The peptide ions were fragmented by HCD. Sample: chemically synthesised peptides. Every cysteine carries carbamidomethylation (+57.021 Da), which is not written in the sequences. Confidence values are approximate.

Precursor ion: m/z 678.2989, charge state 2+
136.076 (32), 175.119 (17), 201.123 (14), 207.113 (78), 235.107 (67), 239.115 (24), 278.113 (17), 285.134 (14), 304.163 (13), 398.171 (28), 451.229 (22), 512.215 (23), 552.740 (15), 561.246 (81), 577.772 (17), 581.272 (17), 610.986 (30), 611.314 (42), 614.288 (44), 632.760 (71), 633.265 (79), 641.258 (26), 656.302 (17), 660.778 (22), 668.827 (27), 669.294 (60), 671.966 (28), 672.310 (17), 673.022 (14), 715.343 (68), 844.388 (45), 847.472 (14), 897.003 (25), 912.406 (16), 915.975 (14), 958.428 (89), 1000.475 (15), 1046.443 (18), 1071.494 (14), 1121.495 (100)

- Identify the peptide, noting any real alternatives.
  SFYNETYFER
Match confidence: 99%

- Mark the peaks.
  y8 = 1121.495, y7 = 958.428, y8^2 = 561.246, a2 = 207.113, y5 = 715.343, b2 = 235.107, precursor-H2O^2 = 669.294, y6 = 844.388, y4 = 614.288, immonium Y = 136.076, b3 = 398.171, b5 = 641.258, b4 = 512.215, y3 = 451.229, int YN = 278.113, y1 = 175.119, y8-NH3^2 = 552.740, y2 = 304.163

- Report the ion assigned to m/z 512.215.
  Peak at m/z 512.215, assigned b4: the first 4 residues (SFYN), charge 1+.

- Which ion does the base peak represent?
  m/z 1121.495 corresponds to y8, i.e. the last 8 residues (YNETYFER), charge 1+.